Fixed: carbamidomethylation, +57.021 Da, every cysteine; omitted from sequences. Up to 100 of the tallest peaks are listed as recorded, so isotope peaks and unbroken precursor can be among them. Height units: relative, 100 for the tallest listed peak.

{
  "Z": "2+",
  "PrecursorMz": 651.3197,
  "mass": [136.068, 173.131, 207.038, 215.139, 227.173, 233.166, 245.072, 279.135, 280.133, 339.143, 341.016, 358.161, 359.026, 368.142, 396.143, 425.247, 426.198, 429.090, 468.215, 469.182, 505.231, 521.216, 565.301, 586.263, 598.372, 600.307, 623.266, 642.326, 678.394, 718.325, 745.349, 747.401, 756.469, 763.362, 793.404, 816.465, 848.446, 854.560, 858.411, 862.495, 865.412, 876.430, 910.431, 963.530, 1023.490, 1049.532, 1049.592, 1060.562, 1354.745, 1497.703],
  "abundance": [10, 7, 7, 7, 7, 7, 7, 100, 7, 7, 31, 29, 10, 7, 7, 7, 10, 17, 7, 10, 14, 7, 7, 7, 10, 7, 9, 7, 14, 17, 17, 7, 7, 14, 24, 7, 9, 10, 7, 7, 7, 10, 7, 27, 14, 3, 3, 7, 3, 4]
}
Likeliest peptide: LEDLEYLFPY
How sure: 0.90
Mods: none | Formula: C64H88N10O19 | Theoretical neutral mass: 1300.6227 Da | Mass error: +1.6 ppm | Share of listed intensity explained: 36% | Neutral mass: 1300.625 Da
Labelled peaks: y(2) at 279.14, y(3) at 426.20, b(3) at 358.16, b(6) at 763.36, b(7) at 876.43, b(8) at 1023.49, b(6)-H2O at 745.35, b(7)-H2O at 858.41, a(2) at 215.14, prec-H2O++ at 642.33

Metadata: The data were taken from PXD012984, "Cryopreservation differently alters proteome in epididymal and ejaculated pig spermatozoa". Sample: Sus scrofa domesticus. Peptides were generated by digestion with trypsin. Measured on TripleTOF 5600.